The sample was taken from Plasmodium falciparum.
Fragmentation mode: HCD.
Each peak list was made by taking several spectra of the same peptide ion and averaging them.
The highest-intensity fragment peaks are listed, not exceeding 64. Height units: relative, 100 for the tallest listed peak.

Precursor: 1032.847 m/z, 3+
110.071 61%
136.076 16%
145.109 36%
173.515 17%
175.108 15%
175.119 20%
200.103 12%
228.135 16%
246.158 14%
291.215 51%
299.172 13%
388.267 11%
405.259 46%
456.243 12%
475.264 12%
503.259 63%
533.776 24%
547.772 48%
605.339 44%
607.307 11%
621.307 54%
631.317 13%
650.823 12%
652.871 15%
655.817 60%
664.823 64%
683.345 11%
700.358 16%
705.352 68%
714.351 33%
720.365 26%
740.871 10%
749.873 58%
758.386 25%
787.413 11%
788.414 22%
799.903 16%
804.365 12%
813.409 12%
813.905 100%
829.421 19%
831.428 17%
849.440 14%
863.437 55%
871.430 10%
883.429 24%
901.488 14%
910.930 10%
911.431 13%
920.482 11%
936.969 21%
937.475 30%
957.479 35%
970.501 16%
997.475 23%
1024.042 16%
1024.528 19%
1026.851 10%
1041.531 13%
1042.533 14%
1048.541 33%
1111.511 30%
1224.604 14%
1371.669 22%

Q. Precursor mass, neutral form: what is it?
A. 3095.519 Da, from (m/z − 1.00728) × 3.

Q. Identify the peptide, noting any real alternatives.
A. (itraq4)-TQEPTQQHFSVAQVFLNNYDAENK(itraq4) (near certain)

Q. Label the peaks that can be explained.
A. 110.071 immonium H, 136.076 immonium Y, 145.109 cleaved tag, 200.103 int AQ, 228.135 int QV, 246.158 b1, 291.215 y1, 299.172 int VAQ, 405.259 y2, 475.264 a3, 503.259 b3, 547.772 b8^2+, 605.339 y4, 621.307 b9^2+, 655.817 b10-H2O^2+, 664.823 b10^2+, 683.345 b5-H2O, 705.352 b11-H2O^2+, 714.351 b11^2+, 720.365 y5, 740.871 b12-H2O^2+, 749.873 b12^2+, 799.903 y12^2+, 813.905 b13^2+, 829.421 b6, 863.437 b14^2+, 883.429 y6, 936.969 b15^2+, 937.475 b15^2+ isotope, 957.479 b7, 997.475 y7, 1026.851 precursor-H2O^3+, 1041.531 b17-H2O^2+, 1111.511 y8, 1224.604 y9, 1371.669 y10